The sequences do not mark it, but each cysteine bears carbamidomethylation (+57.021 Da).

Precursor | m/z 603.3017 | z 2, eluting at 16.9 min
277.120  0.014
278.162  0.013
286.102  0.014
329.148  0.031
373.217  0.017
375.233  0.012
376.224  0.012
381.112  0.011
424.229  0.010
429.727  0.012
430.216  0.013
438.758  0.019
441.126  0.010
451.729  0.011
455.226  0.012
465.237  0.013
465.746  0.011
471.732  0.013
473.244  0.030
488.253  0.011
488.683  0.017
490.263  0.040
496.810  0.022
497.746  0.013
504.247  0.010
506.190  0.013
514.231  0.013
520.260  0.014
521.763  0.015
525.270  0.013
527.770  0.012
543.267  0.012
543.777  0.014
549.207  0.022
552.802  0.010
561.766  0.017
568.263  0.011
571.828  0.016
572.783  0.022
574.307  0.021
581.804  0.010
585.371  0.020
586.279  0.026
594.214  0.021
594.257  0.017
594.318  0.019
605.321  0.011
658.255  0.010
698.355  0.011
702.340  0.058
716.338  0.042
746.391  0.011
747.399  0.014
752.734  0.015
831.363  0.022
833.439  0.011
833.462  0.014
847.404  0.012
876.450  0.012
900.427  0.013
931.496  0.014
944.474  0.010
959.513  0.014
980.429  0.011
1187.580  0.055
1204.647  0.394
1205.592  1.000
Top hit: FEARPDDSLR
Confidence in the match: 90%
Formula: C51H80N16O18 | Calculated mass: 1204.5836 Da | Precursor mass error: +4.3 ppm | Matched intensity: 50% | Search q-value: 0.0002 | Organism: Brucella abortus | Residues whose order the peaks leave open: F1-E2, P5-D6, S8-R10
Ions assigned: 375.233 = y3, 490.263 = y4, 702.340 = y6, 429.727 = y7^2, 465.237 = y8^2, 277.120 = b2, 504.247 = b4, 716.338 = b6, 831.363 = b7, 473.244 = y4-17, 1205.592 = parent

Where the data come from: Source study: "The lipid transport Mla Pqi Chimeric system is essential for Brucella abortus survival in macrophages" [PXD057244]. Sample: Brucella abortus. Recorded for this sample: material: cell lysate; extract: Strep-tag affinity pull-down of MpcA (MagStrep XT beads). Enzyme: trypsin. Data acquired on timsTOF Pro.